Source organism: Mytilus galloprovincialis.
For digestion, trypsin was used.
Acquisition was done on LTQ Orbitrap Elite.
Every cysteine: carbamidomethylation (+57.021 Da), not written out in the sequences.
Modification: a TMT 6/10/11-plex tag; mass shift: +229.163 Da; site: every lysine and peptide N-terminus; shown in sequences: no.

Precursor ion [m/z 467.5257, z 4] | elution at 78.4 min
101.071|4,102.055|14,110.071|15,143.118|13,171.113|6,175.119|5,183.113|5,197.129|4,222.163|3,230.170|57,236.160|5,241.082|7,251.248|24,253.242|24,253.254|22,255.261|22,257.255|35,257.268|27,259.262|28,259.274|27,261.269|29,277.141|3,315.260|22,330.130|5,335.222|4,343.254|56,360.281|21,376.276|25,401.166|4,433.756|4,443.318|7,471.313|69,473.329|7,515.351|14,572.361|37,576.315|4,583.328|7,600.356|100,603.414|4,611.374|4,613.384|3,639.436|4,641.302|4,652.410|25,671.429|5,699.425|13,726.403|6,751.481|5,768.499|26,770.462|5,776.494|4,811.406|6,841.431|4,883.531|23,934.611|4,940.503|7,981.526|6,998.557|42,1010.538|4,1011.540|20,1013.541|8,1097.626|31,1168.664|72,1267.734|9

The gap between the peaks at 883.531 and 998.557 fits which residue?
The interval measures 115.026 and matches aspartate (D), residue mass 115.027.

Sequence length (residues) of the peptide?
Residue count: 12.

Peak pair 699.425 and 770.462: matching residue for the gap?
The two peaks differ by 71.037; this matches alanine (A), residue mass 71.037.

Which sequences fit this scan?
* IQEVAVDDVHRK - firm

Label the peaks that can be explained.
  376.276 y(1)
  335.222 y(3)^2
  768.499 y(4)
  883.531 y(5)
  998.557 y(6)
  1097.626 y(7)
  1168.664 y(8)
  1267.734 y(9)
  343.254 b(1)
  471.313 b(2)
  600.356 b(3)
  699.425 b(4)
  770.462 b(5)
  515.351 y(2)-NH3
  652.410 y(3)-NH3
  751.481 y(4)-NH3
  433.756 y(5)-NH3^2
  981.526 y(6)-NH3
  583.328 b(3)-NH3
  315.260 a(1)
  443.318 a(2)
  572.361 a(3)
  671.429 a(4)
  143.118 int VA-CO
  171.113 int VA
  330.130 int VDD
  401.166 int AVDD
  101.071 immonium Q
  102.055 immonium E
  110.071 immonium H
  230.170 whole tag

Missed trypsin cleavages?
1 missed, following R11.

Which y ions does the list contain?
y1, y3, y4, y5, y6, y7, y8 and y9.

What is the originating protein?
Solute carrier family 3 (Neutral and basic amino acid transporter), member 1 (MGAL_10B091771, A0A8B6HKA7), residues 427 to 438.